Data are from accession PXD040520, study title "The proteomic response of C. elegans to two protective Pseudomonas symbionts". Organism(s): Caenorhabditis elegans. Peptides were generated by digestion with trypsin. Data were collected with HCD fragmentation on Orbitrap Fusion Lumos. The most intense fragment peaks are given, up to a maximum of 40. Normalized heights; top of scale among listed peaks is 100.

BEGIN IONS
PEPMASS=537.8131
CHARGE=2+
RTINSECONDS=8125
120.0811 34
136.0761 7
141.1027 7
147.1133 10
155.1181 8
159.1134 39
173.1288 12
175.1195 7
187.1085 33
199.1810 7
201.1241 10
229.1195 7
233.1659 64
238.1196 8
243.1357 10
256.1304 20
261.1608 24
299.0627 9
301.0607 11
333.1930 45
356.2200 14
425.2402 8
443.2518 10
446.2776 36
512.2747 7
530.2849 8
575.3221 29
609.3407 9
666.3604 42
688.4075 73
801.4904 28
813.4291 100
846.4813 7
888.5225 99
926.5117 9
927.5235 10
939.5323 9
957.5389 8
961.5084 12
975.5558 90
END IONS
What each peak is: 147.1133 y1, 159.1134 a2, 173.1288 internal-SI-CO, 187.1085 b2, 201.1241 internal-SI, 243.1357 internal-LE, 256.1304 b3-H2O, 333.1930 y2, 356.2200 internal-ILE, 443.2518 internal-SILE, 446.2776 y3, 575.3221 y4, 688.4075 y5, 801.4904 y6, 888.5225 y7, 957.5389 y8-H2O, 975.5558 y8
First choice: VSSILELWK (0.99)
Precursor error: -0.4 ppm
Share of listed intensity explained: 58%
Bonds covered: 8 of 8
Source protein: Probable coatomer subunit beta' (copb-2, Q20168)
Species: Caenorhabditis elegans
Order not shown by the fragments: none
Probably co-isolated: FLFGYLGTR, charge 2, m/z 537.29; its peaks: 175.1195 y1, 261.1608 b2, 609.3407 y5, 666.3604 y6, 813.4291 y7, 926.5117 y8